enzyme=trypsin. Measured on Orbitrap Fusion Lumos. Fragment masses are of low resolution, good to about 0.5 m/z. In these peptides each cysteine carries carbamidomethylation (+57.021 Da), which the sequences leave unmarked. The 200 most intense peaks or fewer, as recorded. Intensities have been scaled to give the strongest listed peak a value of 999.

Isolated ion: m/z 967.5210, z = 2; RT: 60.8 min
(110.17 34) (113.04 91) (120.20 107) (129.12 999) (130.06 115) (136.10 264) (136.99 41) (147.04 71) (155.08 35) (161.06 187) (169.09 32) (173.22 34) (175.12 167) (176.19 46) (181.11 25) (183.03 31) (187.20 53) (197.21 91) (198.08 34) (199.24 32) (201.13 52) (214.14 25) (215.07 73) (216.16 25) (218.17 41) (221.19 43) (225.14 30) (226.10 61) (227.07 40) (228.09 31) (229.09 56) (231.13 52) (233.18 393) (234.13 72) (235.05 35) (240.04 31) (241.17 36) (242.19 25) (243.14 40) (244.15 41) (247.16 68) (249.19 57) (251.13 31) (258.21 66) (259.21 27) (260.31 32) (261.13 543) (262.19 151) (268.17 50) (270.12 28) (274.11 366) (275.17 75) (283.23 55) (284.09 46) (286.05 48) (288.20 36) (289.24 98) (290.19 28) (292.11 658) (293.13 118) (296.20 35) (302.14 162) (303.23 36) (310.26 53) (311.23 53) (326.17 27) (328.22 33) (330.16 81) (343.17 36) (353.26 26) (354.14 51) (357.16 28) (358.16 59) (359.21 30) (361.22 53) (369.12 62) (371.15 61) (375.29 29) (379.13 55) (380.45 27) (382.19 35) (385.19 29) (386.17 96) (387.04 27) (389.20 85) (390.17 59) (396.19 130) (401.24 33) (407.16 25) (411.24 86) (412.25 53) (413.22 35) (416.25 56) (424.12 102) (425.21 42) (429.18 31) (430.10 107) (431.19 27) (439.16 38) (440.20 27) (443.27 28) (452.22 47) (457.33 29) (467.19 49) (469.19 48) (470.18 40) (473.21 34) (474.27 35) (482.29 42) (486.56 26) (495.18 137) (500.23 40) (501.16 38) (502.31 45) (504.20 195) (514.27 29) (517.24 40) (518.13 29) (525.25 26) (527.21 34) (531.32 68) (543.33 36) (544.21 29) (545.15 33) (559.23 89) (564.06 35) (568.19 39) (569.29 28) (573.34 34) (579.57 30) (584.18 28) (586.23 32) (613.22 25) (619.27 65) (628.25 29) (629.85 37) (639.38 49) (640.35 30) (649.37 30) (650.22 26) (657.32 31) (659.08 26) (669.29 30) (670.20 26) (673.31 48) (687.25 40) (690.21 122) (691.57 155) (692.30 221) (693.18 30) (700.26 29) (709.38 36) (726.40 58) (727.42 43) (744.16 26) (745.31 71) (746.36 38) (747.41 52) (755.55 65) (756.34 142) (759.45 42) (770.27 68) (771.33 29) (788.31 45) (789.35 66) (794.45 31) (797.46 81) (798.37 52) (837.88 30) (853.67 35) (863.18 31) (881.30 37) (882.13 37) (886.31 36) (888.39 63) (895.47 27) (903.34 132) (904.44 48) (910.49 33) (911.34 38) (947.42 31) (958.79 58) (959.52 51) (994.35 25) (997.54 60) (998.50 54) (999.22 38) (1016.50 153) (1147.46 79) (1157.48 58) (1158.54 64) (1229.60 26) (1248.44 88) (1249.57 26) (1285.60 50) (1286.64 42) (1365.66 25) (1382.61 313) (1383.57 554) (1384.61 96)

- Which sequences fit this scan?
  LFYKPGACSLASHITLR - 99%

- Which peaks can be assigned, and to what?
  - 175.12: y1
- 288.20: y2
- 389.20: y3
- 502.31: y4
- 639.38: y5
- 726.40: y6
- 797.46: y7
- 910.49: y8
- 997.54: y9
- 1285.60: y12
- 1382.61: y13
- 692.30: y13++
- 756.34: y14++
- 261.13: b2
- 424.12: b3
- 649.37: b5
- 243.14: b2-H2O
- 759.45: b7-H2O
- 233.18: a2
- 396.19: a3
- 120.20: immonium F
- 136.10: immonium Y
- 798.37: y7 13C
- 1286.64: y12 13C

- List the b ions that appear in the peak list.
  b2, b3 and b5.

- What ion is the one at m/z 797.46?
  The ion y7 gives the peak at m/z 797.46; it corresponds to the last 7 residues (ASHITLR), charge 1+.